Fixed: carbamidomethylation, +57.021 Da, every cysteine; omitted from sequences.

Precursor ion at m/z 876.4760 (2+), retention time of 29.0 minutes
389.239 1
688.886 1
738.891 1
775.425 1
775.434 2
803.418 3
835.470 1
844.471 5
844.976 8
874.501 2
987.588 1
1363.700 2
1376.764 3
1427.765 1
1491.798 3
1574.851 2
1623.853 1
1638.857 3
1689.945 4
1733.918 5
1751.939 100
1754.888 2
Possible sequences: {"IFDM[Oxidation]GGKLVNSGKLEK": "99%"}
PTMs: oxidation on M4 | Chemical formula: C77H130N20O24S | Theoretical neutral mass: 1750.9288 Da | Mass error: +5.0 ppm | Matched intensity: 90% | Cleavages seen: 9 of 15 | From protein: T9SS C-terminal target domain-containing protein (D1632_11050, A0A3M7LD22) | Location: 933-948 | Observed mass: 1750.937 Da | Order not fixed by the main ion series: M4-K7, N10-K13
Fragment assignments: 1751.939 -> parent+, 844.976 -> parent-CH4SO++ 13C, 844.471 -> parent-CH4SO++, 1491.798 -> y14+, 803.418 -> b15++, 1638.857 -> y15+, 1376.764 -> y13+, 775.434 -> y7+, 874.501 -> y8+, 1363.700 -> b13+, 1574.851 -> y15-CH4SO+, 987.588 -> y9+, 688.886 -> y13++, 389.239 -> y3+, 738.891 -> b14++

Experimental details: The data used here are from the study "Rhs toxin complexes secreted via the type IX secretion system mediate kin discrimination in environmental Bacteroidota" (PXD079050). The specimen is from Chryseobacterium nematophagum. Digested with trypsin. The data come from timsTOF HT.